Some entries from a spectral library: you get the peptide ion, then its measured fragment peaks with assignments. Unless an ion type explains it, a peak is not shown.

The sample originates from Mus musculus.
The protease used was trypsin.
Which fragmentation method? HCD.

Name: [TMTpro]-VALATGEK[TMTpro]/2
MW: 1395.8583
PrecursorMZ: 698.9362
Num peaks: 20
305.215 45 tag ion
376.288 38 a1
404.283 100 b1
451.320 51 y1
475.321 78 b2
560.409 8 a3
580.364 12 y2
588.405 61 b3
637.385 45 y3
659.442 55 b4
689.933 15 prec-H2O++
738.433 53 y4
760.490 29 b5
791.458 6 y5-H2O
809.470 57 y5
817.510 8 b6
918.557 5 a7
922.554 37 y6
946.554 22 b7
993.591 67 y7
Estimated probability: 0.99